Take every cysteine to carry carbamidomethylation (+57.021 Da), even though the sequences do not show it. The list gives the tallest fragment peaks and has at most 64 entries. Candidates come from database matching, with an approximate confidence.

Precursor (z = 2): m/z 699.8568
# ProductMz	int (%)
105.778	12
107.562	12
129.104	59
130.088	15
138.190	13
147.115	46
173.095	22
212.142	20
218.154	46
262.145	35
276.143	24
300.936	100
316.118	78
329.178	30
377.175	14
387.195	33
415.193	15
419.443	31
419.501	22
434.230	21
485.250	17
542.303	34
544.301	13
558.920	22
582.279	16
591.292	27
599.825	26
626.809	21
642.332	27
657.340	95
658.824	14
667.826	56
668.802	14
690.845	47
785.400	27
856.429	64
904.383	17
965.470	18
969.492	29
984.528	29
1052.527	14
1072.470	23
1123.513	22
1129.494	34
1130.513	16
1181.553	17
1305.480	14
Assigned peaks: {"147.12": "y1", "218.15": "y2", "434.23": "y4", "642.33": "y6", "856.43": "y8", "984.53": "y9", "542.30": "y10++", "316.12": "b3", "415.19": "b4", "1052.53": "b10", "1181.55": "b11", "591.29": "b11++", "626.81": "b12++", "129.10": "y1-H2O", "130.09": "y1-NH3", "582.28": "b11-H2O++", "173.10": "a2", "387.20": "a4", "690.85": "precursor-H2O++"}
Proposed peptide: AEDVKDVAHSEAK
Confidence in the match: high
Also possible: none found
Monoisotopic mass: 1397.6787 Da
Bond coverage: 8 of 12
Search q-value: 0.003
Order not fixed by the main ion series: A1-D3, D6-V7, A8-H9

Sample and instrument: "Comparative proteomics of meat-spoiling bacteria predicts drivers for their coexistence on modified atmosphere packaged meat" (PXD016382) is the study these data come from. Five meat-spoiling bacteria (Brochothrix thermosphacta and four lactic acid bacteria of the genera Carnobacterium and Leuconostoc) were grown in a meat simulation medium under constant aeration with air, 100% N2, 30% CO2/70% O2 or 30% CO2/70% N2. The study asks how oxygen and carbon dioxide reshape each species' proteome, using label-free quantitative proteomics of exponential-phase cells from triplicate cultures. Sample details: material: bacterial cells; medium: meat simulation medium; time: exponential growth phase. Protease used: trypsin. The instrument was Q Exactive HF-X, and the fragmentation method was HCD.